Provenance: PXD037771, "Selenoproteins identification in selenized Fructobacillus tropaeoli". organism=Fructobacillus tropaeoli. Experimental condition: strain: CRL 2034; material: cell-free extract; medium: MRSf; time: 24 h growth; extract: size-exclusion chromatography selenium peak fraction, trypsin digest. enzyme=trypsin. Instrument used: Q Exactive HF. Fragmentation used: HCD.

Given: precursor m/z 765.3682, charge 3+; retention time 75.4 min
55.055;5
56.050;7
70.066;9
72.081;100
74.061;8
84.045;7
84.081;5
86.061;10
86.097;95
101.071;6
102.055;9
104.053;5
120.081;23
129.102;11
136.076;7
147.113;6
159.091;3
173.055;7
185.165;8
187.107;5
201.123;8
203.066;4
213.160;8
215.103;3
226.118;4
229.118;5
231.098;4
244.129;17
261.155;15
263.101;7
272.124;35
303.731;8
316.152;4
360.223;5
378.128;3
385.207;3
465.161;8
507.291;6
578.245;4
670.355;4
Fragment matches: 147.113 [y1 +K], 74.061 [y1²⁺], 261.155 [y2 +N], 360.223 [y3 +V], 507.291 [y4 +F], 670.355 [y5 +Y], 173.055 [b2 +DG], 272.124 [b3 +V], 385.207 [b4 +I], 129.102 [y1-H2O], 244.129 [a3], 185.165 [internal-VI-CO], 201.123 [internal-IS], 203.066 [internal-SD], 213.160 [internal-VI], 229.118 [internal-DI], 231.098 [internal-TE], 263.101 [internal-DF], 316.152 [internal-ISD], 378.128 [internal-DFD], 465.161 [internal-SDFD], 72.081 [immonium V], 84.045 [immonium E-H2O], 84.081 [immonium K-NH3], 86.097 [immonium L/I], 102.055 [immonium E], 104.053 [immonium M], 120.081 [immonium F], 136.076 [immonium Y]
What it could be:
1) DGVISDFDITEAM[Oxidation]LTYFVNK	high
Chemical formula: C103H156N22O35S | Calculated monoisotopic mass: 2293.0824 Da | Precursor error: +0.2 ppm | Intensity explained: 87% | Backbone bonds with an ion: 8 of 19 | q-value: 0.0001 | Organism: Fructobacillus tropaeoli | Precursor neutral mass: 2293.083 Da | Order taken from the database: D1-G2, S5-T15